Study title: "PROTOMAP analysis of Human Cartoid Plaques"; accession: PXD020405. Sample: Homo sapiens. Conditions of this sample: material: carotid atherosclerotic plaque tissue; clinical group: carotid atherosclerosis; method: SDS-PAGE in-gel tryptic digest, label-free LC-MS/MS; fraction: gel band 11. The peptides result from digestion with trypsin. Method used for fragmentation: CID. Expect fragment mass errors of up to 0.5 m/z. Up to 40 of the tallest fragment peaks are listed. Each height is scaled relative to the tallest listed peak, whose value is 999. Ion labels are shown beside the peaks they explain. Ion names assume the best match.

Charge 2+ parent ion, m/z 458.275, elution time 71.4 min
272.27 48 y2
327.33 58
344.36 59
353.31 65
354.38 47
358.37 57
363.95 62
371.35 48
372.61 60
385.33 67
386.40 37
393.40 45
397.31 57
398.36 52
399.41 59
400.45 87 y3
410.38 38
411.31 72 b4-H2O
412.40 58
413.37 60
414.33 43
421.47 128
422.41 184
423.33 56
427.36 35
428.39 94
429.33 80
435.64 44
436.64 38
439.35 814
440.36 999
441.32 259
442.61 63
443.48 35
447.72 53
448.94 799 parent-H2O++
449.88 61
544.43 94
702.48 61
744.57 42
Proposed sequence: LMAISKPR
Probability correct: 0.65
Alternative assignments: nothing close
Precursor neutral mass: 914.535 Da